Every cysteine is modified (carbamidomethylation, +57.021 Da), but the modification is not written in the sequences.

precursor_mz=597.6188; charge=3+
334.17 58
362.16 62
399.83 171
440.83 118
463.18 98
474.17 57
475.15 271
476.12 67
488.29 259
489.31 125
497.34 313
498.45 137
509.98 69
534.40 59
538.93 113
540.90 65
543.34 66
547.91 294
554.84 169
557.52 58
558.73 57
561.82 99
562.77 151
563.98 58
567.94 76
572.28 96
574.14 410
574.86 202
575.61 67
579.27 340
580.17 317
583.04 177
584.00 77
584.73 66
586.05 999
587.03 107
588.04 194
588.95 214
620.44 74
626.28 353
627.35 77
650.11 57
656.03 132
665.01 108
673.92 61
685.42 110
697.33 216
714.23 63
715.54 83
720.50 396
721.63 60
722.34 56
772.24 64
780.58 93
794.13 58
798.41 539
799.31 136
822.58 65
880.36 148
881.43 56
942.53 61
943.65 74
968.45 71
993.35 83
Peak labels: 362.16 y3 +NTK; 626.28 y5 +YT; 697.33 y6 +A; 798.41 y7 +T; 399.83 y7²⁺; 334.17 b2 +WF; 534.40 b4 +EA; 880.36 b7 +MNT; 440.83 b7²⁺; 993.35 b8 +L; 497.34 b8²⁺; 547.91 b9²⁺ +T; 715.54 b12²⁺ +AYT; 720.50 y13-H2O²⁺; 488.29 b8-H2O²⁺; 538.93 b9-H2O²⁺; 574.14 b10-H2O²⁺; 463.18 y4 or b3; 656.03 b11-H2O²⁺ or y12-H2O²⁺; 665.01 y12²⁺ or b11²⁺; 627.35 y5 isotope; 799.31 y7 isotope; 881.43 b7 isotope
Candidate: WFEAMNTLTAYTNTK
Posterior probability: 99%
Close rivals: none found
Modified residues: none
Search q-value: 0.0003
Species: Ceratopteris richardii

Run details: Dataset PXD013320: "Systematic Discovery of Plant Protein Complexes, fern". Source organism: Ceratopteris richardii. Sample details: run type: fraction series; material: frond extract; extract: native extract, size exclusion chromatography. Protease used: trypsin. Instrument for these spectra: Orbitrap Fusion. Fragments were measured at unit resolution, so match them within 0.5 m/z.